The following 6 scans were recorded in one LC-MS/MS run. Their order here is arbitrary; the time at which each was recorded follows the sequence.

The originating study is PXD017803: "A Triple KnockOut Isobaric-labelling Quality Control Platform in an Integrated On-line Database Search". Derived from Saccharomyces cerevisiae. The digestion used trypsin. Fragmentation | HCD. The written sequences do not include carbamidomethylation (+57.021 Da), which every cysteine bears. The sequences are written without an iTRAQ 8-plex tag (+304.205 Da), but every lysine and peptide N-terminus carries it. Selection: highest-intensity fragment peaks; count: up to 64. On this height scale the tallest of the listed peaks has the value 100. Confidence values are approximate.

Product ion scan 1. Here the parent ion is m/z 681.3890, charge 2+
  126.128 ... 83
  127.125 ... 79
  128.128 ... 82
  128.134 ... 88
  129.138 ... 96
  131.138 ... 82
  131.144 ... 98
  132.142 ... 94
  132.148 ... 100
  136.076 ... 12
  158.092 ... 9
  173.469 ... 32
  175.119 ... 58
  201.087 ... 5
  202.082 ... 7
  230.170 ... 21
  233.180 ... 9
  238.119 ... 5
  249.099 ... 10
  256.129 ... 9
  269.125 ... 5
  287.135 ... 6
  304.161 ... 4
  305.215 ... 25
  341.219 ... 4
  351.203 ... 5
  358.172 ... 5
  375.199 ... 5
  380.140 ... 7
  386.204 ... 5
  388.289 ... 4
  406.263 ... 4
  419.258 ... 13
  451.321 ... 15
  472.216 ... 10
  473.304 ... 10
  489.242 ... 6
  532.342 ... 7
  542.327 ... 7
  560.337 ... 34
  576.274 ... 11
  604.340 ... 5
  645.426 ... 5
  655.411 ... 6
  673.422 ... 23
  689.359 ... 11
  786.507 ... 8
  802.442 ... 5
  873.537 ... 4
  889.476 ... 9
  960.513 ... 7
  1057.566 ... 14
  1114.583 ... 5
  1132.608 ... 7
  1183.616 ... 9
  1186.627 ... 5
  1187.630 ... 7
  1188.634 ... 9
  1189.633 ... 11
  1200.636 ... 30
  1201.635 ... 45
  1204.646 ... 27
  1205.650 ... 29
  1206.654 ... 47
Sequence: PASILSNAER (confidence 99%)
Fragment assignments: 175.119 (y1); 560.337 (b3); 305.215 (tag ion); 673.422 (b4); 576.274 (y5); 689.359 (y6); 472.216 (y4-NH3); 473.304 (b2); 889.476 (y8); 158.092 (y1-NH3); 786.507 (b5); 542.327 (b3-H2O); 532.342 (a3); 960.513 (y9); 489.242 (y4); 287.135 (y2-NH3); 655.411 (b4-H2O); 645.426 (a4); 375.199 (y3); 802.442 (y7); 358.172 (y3-NH3); 304.161 (y2); 873.537 (b6)
Recorded at 14.0 min

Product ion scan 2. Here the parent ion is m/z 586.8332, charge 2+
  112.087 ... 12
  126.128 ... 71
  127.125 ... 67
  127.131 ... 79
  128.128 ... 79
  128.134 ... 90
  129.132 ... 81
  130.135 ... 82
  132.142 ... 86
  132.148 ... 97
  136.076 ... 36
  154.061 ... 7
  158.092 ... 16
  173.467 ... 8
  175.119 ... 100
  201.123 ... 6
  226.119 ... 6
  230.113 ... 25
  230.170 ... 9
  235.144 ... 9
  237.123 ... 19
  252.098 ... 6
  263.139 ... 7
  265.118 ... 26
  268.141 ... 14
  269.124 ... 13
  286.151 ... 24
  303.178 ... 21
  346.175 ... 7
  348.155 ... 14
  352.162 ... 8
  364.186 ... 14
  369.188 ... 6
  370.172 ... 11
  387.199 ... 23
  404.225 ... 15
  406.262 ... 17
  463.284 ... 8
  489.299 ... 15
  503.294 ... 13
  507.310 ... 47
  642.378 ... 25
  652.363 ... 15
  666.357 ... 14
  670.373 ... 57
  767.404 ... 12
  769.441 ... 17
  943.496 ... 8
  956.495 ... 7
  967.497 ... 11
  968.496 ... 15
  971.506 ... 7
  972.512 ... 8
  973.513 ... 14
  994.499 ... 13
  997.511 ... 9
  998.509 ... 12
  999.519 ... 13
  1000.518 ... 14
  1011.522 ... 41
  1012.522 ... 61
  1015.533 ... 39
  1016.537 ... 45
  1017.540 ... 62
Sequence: TTYVTQR (confidence 99%)
Fragment assignments: 175.119 (y1); 670.373 (b3); 507.310 (b2); 136.076 (imm(Y)); 642.378 (a3); 286.151 (y2-NH3); 387.199 (y3-NH3); 303.178 (y2); 406.262 (b1); 769.441 (b4); 158.092 (y1-NH3); 404.225 (y3); 489.299 (b2-H2O); 652.363 (b3-H2O); 666.357 (y5); 364.186 (int TYV); 503.294 (y4); 767.404 (y6); 112.087 (imm(R-NH3)); 346.175 (int TYV-H2O)
Recorded at 4.0 min

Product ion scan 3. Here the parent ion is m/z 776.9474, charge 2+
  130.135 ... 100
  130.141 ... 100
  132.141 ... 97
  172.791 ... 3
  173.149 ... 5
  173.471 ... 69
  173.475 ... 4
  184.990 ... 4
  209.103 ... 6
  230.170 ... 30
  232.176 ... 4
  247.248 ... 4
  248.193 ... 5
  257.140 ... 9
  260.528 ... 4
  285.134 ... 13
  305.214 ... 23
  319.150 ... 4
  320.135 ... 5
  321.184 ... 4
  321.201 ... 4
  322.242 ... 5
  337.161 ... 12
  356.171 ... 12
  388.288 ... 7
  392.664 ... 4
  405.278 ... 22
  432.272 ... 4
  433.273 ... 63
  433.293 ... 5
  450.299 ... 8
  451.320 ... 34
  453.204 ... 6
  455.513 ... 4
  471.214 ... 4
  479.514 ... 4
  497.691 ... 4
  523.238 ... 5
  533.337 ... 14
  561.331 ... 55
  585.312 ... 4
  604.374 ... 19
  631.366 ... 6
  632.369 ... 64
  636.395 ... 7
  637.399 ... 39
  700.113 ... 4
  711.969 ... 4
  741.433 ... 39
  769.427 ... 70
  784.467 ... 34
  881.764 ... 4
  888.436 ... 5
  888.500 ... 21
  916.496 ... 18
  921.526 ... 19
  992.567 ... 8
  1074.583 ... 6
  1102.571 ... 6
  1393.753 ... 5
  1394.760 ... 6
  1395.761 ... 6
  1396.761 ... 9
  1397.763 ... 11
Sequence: QQAHFWK (confidence 99%)
Fragment assignments: 769.427 (b4); 632.369 (b3); 433.273 (b1); 561.331 (b2); 637.399 (y2); 741.433 (a4); 451.320 (y1); 784.467 (y3); 305.214 (tag ion); 405.278 (a1); 888.500 (a5); 604.374 (a3); 921.526 (y4); 916.496 (b5); 533.337 (a2); 356.171 (int AHF); 337.161 (int QAH); 992.567 (y5); 1102.571 (b6); 1074.583 (a6); 471.214 (int HFW)
Recorded at 8.2 min

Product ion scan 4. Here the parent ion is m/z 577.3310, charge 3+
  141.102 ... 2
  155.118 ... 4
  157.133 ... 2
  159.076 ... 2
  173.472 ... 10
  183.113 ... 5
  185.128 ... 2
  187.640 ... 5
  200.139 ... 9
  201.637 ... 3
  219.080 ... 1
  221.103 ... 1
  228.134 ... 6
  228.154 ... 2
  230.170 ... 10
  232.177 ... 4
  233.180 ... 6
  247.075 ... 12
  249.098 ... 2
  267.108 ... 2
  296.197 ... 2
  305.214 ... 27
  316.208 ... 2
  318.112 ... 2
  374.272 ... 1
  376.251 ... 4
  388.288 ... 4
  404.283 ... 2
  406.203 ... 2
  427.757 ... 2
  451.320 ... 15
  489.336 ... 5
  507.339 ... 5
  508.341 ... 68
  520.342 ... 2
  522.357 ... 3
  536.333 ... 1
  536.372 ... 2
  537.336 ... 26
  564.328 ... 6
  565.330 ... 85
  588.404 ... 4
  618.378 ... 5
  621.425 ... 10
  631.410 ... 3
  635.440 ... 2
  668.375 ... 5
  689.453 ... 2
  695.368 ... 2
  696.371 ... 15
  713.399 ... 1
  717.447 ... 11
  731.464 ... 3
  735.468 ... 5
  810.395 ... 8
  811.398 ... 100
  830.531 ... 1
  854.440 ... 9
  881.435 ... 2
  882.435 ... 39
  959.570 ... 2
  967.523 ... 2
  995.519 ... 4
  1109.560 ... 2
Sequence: PYMDALNIGK (confidence 99%)
Fragment assignments: 811.398 (b4); 565.330 (b2); 508.341 (y2); 882.435 (b5); 305.214 (tag ion); 537.336 (a2); 451.320 (y1); 696.371 (b3); 247.075 (int MD); 717.447 (y4-H2O); 621.425 (y3); 854.440 (a5); 200.139 (int LN-CO); 228.134 (int LN); 668.375 (a3); 735.468 (y4); 995.519 (b6); 157.133 (int AL-CO); 318.112 (int MDA); 967.523 (a6); 1109.560 (b7); 185.128 (int AL); 219.080 (int MD-CO); 374.272 (a1)
Recorded at 29.8 min

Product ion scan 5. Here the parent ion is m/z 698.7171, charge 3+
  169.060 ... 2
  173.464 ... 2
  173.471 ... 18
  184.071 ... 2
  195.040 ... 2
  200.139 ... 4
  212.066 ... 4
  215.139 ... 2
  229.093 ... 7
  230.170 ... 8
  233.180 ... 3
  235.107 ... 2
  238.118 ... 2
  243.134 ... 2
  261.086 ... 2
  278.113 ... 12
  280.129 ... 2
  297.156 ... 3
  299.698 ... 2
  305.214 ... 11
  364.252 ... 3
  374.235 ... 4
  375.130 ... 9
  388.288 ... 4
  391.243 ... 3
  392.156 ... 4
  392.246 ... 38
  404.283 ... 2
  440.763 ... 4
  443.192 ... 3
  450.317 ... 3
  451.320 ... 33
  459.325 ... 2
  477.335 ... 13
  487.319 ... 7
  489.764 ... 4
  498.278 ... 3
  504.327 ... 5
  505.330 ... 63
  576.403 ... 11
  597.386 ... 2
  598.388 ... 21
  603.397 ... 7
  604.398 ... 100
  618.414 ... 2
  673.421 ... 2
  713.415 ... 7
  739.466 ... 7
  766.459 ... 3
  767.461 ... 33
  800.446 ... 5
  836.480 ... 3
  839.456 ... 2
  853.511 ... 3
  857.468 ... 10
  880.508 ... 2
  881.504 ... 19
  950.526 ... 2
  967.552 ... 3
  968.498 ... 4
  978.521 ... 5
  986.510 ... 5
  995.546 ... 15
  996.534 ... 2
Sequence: SIVYNNIEGSDFK (confidence 99%)
Fragment assignments: 604.398 (b3); 505.330 (b2); 392.246 (b1); 451.320 (y1); 767.461 (b4); 598.388 (y2); 881.504 (b5); 995.546 (b6); 477.335 (a2); 278.113 (int YN); 576.403 (a3); 305.214 (tag ion); 857.468 (y5); 739.466 (a4); 487.319 (b2-H2O); 229.093 (int NN); 713.415 (y3); 978.521 (b6-NH3); 800.446 (y4); 986.510 (y6); 968.498 (y6-H2O); 392.156 (int YNN); 967.552 (a6); 364.252 (a1); 853.511 (a5); 215.139 (int IE-CO); 839.456 (y5-H2O); 243.134 (int IE); 299.698 (y2^2); 996.534 (b6 isotope)
Recorded at 23.8 min

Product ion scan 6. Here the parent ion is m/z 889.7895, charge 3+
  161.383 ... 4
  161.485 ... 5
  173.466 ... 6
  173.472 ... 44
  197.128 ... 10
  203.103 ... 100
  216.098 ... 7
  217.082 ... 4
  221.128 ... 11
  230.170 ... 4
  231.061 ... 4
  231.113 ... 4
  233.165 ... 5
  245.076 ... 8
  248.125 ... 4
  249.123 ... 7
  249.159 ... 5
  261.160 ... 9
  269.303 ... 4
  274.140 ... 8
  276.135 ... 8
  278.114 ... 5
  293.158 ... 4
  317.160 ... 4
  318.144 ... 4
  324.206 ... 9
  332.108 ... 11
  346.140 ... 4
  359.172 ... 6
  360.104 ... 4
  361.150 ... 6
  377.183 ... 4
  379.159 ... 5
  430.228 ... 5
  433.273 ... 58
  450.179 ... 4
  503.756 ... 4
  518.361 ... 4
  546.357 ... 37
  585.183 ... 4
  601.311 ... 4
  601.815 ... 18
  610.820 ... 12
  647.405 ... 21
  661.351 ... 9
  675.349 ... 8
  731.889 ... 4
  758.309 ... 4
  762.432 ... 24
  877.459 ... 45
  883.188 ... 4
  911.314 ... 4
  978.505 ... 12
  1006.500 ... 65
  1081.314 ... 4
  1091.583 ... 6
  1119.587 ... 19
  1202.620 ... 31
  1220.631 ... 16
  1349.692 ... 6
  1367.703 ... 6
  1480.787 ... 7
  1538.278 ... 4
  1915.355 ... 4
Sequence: QITDDELTFLYNTFQIFAPS (confidence 99%)
Fragment assignments: 203.103 (y2); 1006.500 (b6); 433.273 (b1); 877.459 (b5); 546.357 (b2); 1202.620 (b8-H2O); 762.432 (b4); 647.405 (b3); 1119.587 (b7); 1220.631 (b8); 978.505 (a6); 221.128 (int TF-CO); 332.108 (int TDD); 261.160 (int FL); 276.135 (int FQ); 245.076 (int DE); 274.140 (y3); 1480.787 (b10); 249.123 (int TF); 216.098 (int NT); 1349.692 (b9-H2O); 1091.583 (a7); 359.172 (int TFQ-H2O); 361.150 (int YNT-H2O); 1367.703 (b9); 233.165 (int FL-CO); 379.159 (int YNT); 278.114 (int YN); 518.361 (a2); 231.113 (int TF-H2O); 360.104 (int DDE); 377.183 (int TFQ); 231.061 (int DD); 217.082 (int TD)
Recorded at 39.5 min